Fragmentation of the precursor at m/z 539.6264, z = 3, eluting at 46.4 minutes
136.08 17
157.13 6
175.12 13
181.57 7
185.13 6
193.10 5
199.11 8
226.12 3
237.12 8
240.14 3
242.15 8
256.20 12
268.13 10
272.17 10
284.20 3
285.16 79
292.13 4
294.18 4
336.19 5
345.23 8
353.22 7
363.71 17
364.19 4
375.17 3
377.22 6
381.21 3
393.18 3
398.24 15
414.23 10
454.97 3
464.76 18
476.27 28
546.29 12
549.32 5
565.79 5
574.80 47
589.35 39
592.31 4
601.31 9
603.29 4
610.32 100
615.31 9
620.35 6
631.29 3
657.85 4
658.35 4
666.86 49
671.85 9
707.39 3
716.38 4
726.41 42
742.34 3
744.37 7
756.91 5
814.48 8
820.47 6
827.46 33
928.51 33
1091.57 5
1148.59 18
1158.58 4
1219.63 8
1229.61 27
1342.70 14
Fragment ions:
* 175.12 = y1 +R
* 345.23 = y2 +K[Acetyl]
* 476.27 = y3 +M
* 589.35 = y4 +L
* 726.41 = y5 +H
* 363.71 = y5^2
* 827.46 = y6 +T
* 414.23 = y6^2
* 928.51 = y7 +T
* 464.76 = y7^2
* 1091.57 = y8 +Y
* 546.29 = y8^2
* 1148.59 = y9 +G
* 574.80 = y9^2
* 1219.63 = y10 +A
* 610.32 = y10^2
* 666.86 = y11^2 +I
* 285.16 = b2 +NK[Acetyl]
* 398.24 = b3 +I
* 565.79 = y9-H2O^2
* 601.31 = y10-H2O^2
* 657.85 = y11-H2O^2
* 268.13 = b2-NH3
* 381.21 = b3-NH3
* 157.13 = internal IA-CO
* 185.13 = internal IA
* 242.15 = internal IAG
* 256.20 = internal K[Acetyl]I-CO
* 284.20 = internal K[Acetyl]I
* 292.13 = internal AGY
* 393.18 = internal AGYT
* 136.08 = immonium Y
* 658.35 = y11-H2O^2 13C
Sequence: NK[Acetyl]IAGYTTHLMK[Acetyl]R - 0.90
Elemental formula: C71H117N21O20S | Matched intensity: 77% | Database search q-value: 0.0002

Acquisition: The sample material stems from Saccharomyces cerevisiae. Sample conditions: material: cells; medium: medium lacking leucine and uracil. Digest: trypsin. Spectra were recorded on Orbitrap Eclipse using HCD fragmentation.